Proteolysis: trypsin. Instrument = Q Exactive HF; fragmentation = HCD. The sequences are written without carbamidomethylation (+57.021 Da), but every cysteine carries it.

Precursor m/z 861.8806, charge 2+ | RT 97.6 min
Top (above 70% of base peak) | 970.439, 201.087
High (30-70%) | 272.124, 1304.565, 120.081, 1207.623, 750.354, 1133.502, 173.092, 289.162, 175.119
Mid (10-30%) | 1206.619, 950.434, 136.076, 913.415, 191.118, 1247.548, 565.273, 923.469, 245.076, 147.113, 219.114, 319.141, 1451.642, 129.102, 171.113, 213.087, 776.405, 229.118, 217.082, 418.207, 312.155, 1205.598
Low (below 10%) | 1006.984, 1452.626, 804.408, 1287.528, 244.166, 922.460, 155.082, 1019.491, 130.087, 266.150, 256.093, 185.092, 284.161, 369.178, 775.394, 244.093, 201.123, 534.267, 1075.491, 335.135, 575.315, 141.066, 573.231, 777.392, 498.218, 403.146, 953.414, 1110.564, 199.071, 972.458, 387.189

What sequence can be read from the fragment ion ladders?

The precursor ion (m/z 861.8806, charge 2+) has a neutral mass of 1721.747 Da.

Reading the y ions from the C-terminus, with water plus a proton (19.018) as the start:
y1 175.119: +156.101 = R
y2 289.162: +114.043 = N
y3 418.207: +129.045 = E
y4 565.273: +147.066 = F
y6 750.354: +185.081 = a gap (could be A + N, or G + Q, in either order)
y7 913.415: +163.061 = Y
y8 970.439: +57.024 = G
y9 1133.502: +163.063 = Y
y10 1247.548: +114.046 = N
y11 1304.565: +57.017 = G
y12 1451.642: +147.077 = F
Difference between MH+ and the last y ion: 271.11 = a gap (could be D + R, in either order)

From a start of one proton (1.007), the b ions read from the N-terminal end:
b2 201.087: +200.080 = a gap (could be A + E, in either order)
b3 272.124: +71.037 = A

These singly charged ions give only part of the sequence: <200.080>AFGNYGY<185.081>FENR.

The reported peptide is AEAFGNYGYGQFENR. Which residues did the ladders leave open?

Gap 200.080 -> AE (200.080)
Gap 185.081 -> GQ (185.080)
Calculated mass 1721.743 Da; observed 1721.747 Da.

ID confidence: almost certain
Assignments:
970.439	y8
201.087	b2
272.124	b3
1304.565	y11
120.081	F immonium
750.354	y6
1133.502	y9
173.092	a2
289.162	y2
175.119	y1
136.076	Y immonium
913.415	y7
191.118	int AF-CO
1247.548	y10
565.273	y4
219.114	int AF
319.141	int FGN
1451.642	y12
418.207	y3
244.093	int EN
335.135	int GNY
573.231	b6-NH3
953.414	y8-NH3
Probable second peptide in the scan: LGTDEPSVFAENSNIK/2 at m/z 860.93, with y1 147.113, b2 171.113, b4 387.189, y5 575.315, y7 775.394, y8 922.460